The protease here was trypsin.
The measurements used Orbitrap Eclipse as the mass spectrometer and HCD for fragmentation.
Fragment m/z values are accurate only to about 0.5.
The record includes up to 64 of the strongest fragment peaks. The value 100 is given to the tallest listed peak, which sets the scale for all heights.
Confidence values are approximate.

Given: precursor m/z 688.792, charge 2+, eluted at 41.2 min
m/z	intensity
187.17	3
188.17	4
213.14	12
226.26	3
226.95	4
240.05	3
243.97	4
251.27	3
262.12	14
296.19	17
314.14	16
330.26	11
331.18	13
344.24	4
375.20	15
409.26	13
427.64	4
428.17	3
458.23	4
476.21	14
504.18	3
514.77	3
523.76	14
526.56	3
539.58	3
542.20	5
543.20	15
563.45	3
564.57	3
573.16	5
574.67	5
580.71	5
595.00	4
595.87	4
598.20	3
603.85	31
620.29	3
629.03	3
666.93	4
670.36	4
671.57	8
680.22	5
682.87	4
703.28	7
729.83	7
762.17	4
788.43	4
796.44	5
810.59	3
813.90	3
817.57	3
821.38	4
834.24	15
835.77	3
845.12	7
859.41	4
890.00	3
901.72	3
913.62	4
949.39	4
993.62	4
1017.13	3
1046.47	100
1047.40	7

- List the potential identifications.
  1. GLC(cam)PDMC(cam)PAAER	0.99

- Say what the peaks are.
  314.14 -> b3-NH3 | 331.18 -> b3 | 375.20 -> y3 | 523.76 -> y9++ | 543.20 -> b5 or y5 | 603.85 -> y10++ | 703.28 -> y6 | 834.24 -> b7 or y7 | 949.39 -> y8 | 1046.47 -> y9 | 1047.40 -> y9 M+1

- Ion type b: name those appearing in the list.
  b3.

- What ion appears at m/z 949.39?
  Peak at m/z 949.39, assigned y8: the last 8 residues (DMCPAAER), charge 1+.